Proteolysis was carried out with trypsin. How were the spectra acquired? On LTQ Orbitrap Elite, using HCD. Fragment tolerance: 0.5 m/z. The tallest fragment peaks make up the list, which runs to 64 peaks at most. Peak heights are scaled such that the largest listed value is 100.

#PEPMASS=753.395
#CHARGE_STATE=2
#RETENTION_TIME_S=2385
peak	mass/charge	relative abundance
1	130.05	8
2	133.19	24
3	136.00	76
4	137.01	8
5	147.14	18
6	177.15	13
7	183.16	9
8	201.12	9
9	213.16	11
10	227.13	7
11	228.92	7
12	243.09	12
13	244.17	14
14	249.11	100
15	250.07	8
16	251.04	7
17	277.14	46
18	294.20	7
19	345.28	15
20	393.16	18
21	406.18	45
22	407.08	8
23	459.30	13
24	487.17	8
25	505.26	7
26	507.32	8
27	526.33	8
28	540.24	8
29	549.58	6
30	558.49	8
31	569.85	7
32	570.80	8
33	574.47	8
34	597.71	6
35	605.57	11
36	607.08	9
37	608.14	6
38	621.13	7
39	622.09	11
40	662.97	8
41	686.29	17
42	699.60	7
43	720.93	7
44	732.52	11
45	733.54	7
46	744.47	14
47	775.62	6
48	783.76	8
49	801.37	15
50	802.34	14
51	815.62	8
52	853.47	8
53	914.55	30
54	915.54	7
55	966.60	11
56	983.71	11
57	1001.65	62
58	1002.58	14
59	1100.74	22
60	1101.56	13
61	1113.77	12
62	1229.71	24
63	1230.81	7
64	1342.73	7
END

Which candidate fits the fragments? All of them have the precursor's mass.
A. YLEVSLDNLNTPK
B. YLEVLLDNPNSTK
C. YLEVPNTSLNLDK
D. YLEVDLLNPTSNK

It is A, YLEVSLDNLNTPK. b and y ions matched: 14 for A, 9 for B, 9 for C and 9 for D.

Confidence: 99%
Matched peaks: 147.14 = y1, 244.17 = y2, 345.28 = y3, 459.30 = y4, 686.29 = y6, 801.37 = y7, 914.55 = y8, 1001.65 = y9, 1100.74 = y10, 1229.71 = y11, 277.14 = b2, 406.18 = b3, 505.26 = b4, 130.05 = y1-NH3, 227.13 = y2-NH3, 662.97 = y12-H2O^2, 487.17 = b4-H2O, 574.47 = b5-H2O, 249.11 = a2, 744.47 = prec-H2O^2, 407.08 = b3 13C, 915.54 = y8 13C, 1002.58 = y9 13C, 1101.56 = y10 13C, 1230.81 = y11 13C